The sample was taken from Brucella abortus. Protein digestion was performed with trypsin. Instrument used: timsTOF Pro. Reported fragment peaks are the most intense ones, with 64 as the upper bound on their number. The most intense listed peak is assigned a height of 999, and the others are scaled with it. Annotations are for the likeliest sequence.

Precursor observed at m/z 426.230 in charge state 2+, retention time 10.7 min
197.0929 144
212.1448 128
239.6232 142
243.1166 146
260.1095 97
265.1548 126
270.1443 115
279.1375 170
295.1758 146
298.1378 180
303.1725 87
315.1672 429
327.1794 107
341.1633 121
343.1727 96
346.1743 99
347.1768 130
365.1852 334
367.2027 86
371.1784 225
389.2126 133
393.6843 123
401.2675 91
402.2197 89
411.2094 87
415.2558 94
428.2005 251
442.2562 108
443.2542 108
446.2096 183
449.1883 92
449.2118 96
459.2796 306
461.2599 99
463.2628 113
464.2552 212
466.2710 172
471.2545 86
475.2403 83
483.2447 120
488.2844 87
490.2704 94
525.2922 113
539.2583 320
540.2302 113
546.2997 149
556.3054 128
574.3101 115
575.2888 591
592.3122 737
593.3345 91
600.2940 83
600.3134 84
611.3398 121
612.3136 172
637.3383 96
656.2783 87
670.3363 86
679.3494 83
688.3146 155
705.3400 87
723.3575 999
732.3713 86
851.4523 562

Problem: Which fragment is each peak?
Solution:
365.1852  y(3)
464.2552  y(4)
592.3122  y(5)
723.3575  y(6)
574.3101  b(5)
705.3400  b(6)
347.1768  y(3)-H2O
575.2888  y(5)-NH3
243.1166  b(2)-NH3
371.1784  b(3)-NH3
279.1375  b(5)-NH3²⁺
688.3146  b(6)-NH3
851.4523  p
315.1672  internal-QVS
446.2096  internal-MQVS

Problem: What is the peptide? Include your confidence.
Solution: KMQVSMK [0.99]

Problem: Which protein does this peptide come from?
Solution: Glutamate--cysteine ligase (BruAb2_0469, Q578P3), residues 196 to 202.

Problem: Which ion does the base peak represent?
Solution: The identity of the m/z 723.3575 peak is y(6): the last 6 residues (MQVSMK), charge 1+.